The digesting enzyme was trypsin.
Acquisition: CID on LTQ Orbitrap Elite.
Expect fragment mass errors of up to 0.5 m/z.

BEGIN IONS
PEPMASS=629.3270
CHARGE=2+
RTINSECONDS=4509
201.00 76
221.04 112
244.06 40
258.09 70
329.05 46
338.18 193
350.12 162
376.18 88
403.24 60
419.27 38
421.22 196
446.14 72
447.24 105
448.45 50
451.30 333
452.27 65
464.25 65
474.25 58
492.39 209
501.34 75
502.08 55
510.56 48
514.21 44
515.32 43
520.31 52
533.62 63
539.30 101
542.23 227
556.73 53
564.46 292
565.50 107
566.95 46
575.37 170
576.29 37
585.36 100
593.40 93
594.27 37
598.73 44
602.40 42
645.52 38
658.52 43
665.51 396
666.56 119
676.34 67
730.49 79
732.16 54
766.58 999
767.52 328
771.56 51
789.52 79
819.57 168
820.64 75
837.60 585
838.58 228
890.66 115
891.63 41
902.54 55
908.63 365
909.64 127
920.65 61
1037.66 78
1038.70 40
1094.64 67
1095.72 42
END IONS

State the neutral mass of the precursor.
Taking the proton mass 1.00728 off the m/z and then multiplying by 2 gives 1256.639 Da.

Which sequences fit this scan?
YGEAATTLLYR
How sure: firm, 99%

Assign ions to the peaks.
y2+ = 338.18; y3+ = 451.30; y4+ = 564.46; y5+ = 665.51; y6+ = 766.58; y7+ = 837.60; y8+ = 908.63; y9+ = 1037.66; y10+ = 1094.64; b3+ = 350.12; b4+ = 421.22; b5+ = 492.39; b6+ = 593.40; b9+ = 920.65; y7-H2O+ = 819.57; y8-H2O+ = 890.66; b4-H2O+ = 403.24; b5-H2O+ = 474.25; b6-H2O+ = 575.37; b7-H2O+ = 676.34; b8-H2O+ = 789.52; b9-H2O+ = 902.54; y3+ iso1 = 452.27; y4+ iso1 = 565.50; b6-H2O+ iso1 = 576.29; b6+ iso1 = 594.27; y5+ iso1 = 666.56; y6+ iso1 = 767.52; y7+ iso1 = 838.58; y8+ iso1 = 909.64; y9+ iso1 = 1038.70; y10+ iso1 = 1095.72

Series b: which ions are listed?
b3, b4, b5, b6 and b9.